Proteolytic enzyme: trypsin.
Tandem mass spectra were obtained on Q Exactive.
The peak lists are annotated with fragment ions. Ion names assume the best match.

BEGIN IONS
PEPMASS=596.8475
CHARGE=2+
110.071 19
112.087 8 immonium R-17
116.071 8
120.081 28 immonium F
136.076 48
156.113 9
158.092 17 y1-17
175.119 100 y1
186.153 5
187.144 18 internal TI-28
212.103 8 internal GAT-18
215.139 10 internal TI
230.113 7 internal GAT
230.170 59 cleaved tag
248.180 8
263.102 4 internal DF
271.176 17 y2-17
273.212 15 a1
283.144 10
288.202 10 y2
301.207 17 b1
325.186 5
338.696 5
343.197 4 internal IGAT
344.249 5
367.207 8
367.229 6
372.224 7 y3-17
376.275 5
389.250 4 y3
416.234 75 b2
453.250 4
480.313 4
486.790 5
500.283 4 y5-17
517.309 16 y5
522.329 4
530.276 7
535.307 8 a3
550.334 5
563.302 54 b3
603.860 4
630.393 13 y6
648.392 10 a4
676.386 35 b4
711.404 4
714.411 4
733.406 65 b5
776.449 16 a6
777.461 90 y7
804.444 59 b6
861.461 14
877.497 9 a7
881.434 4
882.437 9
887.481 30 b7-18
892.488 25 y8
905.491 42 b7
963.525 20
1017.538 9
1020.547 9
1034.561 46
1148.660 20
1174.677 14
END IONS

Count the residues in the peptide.
It contains 9 residues.

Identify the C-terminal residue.
Arginine, written R.

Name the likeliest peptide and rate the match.
(tmt)-ADFIGATIR - 0.99

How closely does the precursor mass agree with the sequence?
The calculated value is m/z 596.8480, and the resulting error is -0.9 ppm.

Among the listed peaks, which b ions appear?
b1, b2, b3, b4, b5, b6 and b7.